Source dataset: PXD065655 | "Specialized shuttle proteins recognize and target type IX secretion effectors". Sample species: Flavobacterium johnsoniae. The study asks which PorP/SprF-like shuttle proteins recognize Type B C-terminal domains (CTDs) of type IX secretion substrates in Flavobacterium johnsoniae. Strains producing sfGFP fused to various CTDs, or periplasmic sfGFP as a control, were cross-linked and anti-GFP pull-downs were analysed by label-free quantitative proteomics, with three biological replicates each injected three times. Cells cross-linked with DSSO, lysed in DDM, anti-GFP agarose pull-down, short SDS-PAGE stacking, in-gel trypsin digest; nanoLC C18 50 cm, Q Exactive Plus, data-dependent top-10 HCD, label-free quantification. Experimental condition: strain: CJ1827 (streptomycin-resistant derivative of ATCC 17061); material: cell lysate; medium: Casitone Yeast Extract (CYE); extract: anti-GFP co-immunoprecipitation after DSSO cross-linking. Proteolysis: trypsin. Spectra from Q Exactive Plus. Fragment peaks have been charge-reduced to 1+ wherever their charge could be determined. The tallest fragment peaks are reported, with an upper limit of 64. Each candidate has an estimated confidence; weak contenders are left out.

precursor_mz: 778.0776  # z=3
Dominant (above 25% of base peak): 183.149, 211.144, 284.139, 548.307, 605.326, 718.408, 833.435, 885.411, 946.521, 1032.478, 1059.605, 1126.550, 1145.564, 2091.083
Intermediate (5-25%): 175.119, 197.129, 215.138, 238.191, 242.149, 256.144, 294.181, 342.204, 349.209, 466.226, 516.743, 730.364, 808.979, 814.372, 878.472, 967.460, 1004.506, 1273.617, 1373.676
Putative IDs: {"GAIPPVD(cam)YANAFLLDIGAQTTK": "outside chance, 35%", "something else": "favoured, 65%"}
Measured neutral mass: 2331.211 Da
Ion assignments: 349.21 (y3), 548.31 (y5), 605.33 (y6), 718.41 (y7), 833.44 (y8), 946.52 (y9), 1059.61 (y10), 2091.08 (y19), 242.15 (b3), 1126.55 (b11), 1273.62 (b12), 183.15 (IP-28 internal), 197.13 (PV internal), 211.14 (IP internal), 294.18 (PPV internal), 342.20 (LLD internal), 466.23 (PPVD(cam) internal)